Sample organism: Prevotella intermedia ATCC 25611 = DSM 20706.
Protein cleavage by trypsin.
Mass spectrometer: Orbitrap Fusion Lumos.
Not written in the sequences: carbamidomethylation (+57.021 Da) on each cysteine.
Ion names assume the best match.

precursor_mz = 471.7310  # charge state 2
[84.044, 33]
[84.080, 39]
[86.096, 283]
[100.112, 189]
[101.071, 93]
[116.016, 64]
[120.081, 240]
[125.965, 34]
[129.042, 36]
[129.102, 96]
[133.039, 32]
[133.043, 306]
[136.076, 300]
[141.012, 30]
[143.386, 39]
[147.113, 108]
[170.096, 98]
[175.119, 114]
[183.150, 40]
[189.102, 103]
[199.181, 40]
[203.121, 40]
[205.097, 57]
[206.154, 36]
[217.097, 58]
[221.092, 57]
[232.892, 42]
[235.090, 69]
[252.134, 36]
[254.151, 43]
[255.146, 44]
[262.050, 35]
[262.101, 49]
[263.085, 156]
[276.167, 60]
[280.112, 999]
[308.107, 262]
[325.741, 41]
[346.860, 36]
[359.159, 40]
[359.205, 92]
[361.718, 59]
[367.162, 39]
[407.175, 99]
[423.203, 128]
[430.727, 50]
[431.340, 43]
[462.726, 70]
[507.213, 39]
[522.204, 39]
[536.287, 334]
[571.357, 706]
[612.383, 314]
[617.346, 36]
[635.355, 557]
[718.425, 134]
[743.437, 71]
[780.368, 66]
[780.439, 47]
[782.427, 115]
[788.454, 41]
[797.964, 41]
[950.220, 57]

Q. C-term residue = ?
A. Arginine, symbol R.

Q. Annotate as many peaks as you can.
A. 175.119: y1 | 276.167: y2 | 423.203: y3 | 536.287: y4 | 635.355: y5 | 782.427: y6 | 308.107: b2 | 407.175: b3 | 359.205: y3-CH4SO | 571.357: y5-CH4SO | 617.346: y5-H2O | 718.425: y6-CH4SO | 133.043: a1 | 280.112: a2 | 462.726: precursor-H2O 2+ | 86.096: immonium L/I | 120.081: immonium F

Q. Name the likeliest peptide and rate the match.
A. CFVLM(ox)TR [secure]

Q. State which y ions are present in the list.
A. y1, y2, y3, y4, y5 and y6.